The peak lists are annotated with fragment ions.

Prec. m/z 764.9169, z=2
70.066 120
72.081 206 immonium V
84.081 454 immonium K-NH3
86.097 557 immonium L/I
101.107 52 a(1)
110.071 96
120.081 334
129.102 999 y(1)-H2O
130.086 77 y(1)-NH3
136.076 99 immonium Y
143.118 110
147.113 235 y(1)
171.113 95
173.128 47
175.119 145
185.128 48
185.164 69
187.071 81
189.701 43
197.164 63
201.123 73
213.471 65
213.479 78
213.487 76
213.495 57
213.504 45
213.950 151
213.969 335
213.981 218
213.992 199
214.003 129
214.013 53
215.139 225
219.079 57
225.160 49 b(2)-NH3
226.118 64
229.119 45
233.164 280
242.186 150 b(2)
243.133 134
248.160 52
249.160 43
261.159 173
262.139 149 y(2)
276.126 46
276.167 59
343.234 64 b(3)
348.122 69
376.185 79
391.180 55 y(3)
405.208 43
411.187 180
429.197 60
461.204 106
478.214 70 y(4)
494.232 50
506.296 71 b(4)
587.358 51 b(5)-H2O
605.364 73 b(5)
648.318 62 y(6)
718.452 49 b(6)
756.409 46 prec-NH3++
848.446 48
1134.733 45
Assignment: KLTYVIYGLSEDK, 0.99
Mods: none; Chemical formula: C71H113N15O22; Calculated mass: 1527.8185 Da; Precursor mass error: +0.5 ppm; Intensity explained: 44%; Bonds covered: 10 of 12; Species: Cryptococcus neoformans; Precursor neutral mass: 1527.819 Da

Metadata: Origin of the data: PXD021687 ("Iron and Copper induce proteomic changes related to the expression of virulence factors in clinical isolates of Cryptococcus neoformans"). Sample species: Cryptococcus neoformans VNI. The digesting enzyme was trypsin. The data come from Q Exactive HF.